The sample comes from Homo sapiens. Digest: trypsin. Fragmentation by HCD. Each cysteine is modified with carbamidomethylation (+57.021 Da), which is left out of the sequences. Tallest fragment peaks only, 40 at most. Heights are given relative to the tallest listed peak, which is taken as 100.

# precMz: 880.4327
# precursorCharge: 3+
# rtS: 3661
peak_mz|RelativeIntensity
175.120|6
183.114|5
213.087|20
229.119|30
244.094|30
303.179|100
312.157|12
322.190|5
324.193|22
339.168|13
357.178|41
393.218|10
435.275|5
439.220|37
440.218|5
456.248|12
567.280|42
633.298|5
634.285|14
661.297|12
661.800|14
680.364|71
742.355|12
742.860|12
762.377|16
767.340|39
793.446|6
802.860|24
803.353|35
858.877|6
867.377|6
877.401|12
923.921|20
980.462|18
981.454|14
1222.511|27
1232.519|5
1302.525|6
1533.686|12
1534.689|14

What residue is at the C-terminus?
Arginine [R].

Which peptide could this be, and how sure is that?
(-17.03)-QVLDQLLLEAPDVSEEDKSEDQR
Confidence: confident, 99%

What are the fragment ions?
y1 (175.120), a2 (183.114), PD internal (213.087), LD internal (229.119), DQ internal (244.094), y2 (303.179), PDV internal (312.157), b3 (324.193), LDQ internal (357.178), b4 (439.220), VLDQ internal (456.248), b5 (567.280), y5 (634.285), y11(2+) (661.297), y11(2+) isotope (661.800), b6 (680.364), y6 (762.377), y13(2+) (767.340), b7 (793.446), y14(2+) (802.860), y15(2+) (867.377), y7 (877.401), y16(2+) (923.921), y17(2+) (980.462), y10 (1222.511), y13 (1533.686), y13 isotope (1534.689)

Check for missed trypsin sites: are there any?
Total missed: 1 (after K18).

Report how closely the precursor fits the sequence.
The computed m/z is 880.4276; the error is therefore +5.8 ppm.

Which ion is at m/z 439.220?
The peak at m/z 439.220 comes from b4, that is, the first 4 residues (QVLD), charge 1+.

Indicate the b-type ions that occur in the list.
b3, b4, b5, b6 and b7.